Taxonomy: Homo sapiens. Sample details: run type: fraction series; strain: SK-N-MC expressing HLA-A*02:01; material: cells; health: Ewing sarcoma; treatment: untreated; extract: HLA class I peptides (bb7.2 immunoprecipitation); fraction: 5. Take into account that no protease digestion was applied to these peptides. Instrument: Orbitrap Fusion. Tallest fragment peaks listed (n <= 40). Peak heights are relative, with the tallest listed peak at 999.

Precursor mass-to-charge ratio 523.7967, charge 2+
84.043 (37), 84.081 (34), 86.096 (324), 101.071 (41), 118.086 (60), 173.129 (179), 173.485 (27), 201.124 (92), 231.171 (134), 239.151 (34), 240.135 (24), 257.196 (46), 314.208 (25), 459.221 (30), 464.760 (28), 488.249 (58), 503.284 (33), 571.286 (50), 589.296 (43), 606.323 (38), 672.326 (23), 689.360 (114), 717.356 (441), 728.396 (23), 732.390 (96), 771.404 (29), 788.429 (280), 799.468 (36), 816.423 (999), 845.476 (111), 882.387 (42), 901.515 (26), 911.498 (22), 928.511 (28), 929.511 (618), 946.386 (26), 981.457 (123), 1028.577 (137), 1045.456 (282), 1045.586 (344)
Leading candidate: RTTETQVLV (confidence 0.99)
Modifications: none | Molecular formula: C44H79N13O16 | Calculated mass: 1045.5768 Da | Precursor mass error: +2.0 ppm | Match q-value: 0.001 | Order taken from the database: R1-E4
Fragment assignments: [(86.096, "imm. L/I"), (101.071, "imm. Q"), (118.086, "y1"), (231.171, "y2"), (488.249, "b4"), (571.286, "b5-H2O"), (589.296, "b5"), (689.360, "a6"), (717.356, "b6"), (788.429, "a7"), (816.423, "b7"), (901.515, "a8"), (911.498, "b8-H2O"), (929.511, "b8")]